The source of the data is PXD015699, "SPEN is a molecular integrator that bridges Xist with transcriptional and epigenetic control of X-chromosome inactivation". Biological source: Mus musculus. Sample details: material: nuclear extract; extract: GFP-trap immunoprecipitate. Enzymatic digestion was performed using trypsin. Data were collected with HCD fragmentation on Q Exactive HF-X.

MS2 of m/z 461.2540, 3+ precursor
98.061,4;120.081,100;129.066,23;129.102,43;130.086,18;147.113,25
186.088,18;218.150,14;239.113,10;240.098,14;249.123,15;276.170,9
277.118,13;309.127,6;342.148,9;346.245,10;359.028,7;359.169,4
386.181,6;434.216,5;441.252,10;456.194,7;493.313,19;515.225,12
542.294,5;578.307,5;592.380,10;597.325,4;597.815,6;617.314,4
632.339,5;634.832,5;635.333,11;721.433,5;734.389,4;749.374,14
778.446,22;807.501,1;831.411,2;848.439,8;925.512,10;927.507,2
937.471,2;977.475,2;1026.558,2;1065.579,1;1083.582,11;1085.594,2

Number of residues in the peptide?
Length: 13 residues.

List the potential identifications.
IGQGTFGEVFKAK (0.99)

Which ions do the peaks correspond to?
120.081 (imm F); 129.102 (y(1)-H2O+); 130.086 (y(1)-NH3+); 147.113 (y(1)+); 186.088 (int. GQ); 218.150 (y(2)+); 249.123 (int. TF); 276.170 (int. FK); 346.245 (y(3)+); 493.313 (y(4)+); 542.294 (y(10)++); 592.380 (y(5)+); 597.325 (y(11)-H2O++); 597.815 (y(11)-NH3++); 634.832 (y(12)++); 778.446 (y(7)+); 925.512 (y(8)+); 1026.558 (y(9)+); 1065.579 (y(10)-H2O+); 1083.582 (y(10)+)
Looks chimeric with: QQFEVNGHFFK [z=3] - 441.252 (y(3)+); 578.307 (y(4)+); 635.333 (y(5)+); 749.374 (y(6)+); 848.439 (y(7)+)